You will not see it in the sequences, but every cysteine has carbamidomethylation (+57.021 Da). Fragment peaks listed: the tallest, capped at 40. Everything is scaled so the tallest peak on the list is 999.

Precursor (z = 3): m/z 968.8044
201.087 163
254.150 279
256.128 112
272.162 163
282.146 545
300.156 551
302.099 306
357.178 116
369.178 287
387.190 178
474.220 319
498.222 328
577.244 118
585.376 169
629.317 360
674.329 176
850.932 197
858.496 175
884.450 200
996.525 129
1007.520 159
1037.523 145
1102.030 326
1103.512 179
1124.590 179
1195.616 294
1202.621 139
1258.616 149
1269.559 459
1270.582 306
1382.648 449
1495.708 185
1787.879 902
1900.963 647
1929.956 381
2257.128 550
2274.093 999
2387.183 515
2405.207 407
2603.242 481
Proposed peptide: GEDAQFDQLISSMSSIAEHCLPSLLR, fairly high, 90%
Formula: C123H198N34O43S2
Calculated mass: 2903.3793 Da
Error: +4.1 ppm
Intensity explained: 38%
Bonds covered: 11 of 25
Source protein: Protein furry homolog-like isoform X1 (fryl, A0AC58I3F5)
Taxon: Danio rerio
Observed mass: 2903.391 Da
Order not fixed by the main ion series: G1-D3, A4-Q5, D7-Q8, S12-I16, E18-H19, C20-L21, P22-R26
Annotated peaks: internal-SIA-H2O = 254.150, internal-SIA = 272.162, b3 = 302.099, internal-DQL = 357.178, y5 = 585.376, y15++ = 850.932, y7 = 858.496, y18++ = 1007.520, y9 = 1124.590, y10 = 1195.616, y21++ = 1202.621, y16 = 1787.879, y17 = 1900.963, y20 = 2257.128, y21-NH3 = 2387.183

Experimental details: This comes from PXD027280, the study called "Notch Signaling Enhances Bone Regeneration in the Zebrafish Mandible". Origin (species): Danio rerio. Experimental condition: material: regenerating mandible tissue. The digestion used trypsin. The peptides were measured on Q Exactive HF. Peaks come from MaxQuant's processed lists, in which most multiply charged fragments are given as 1+.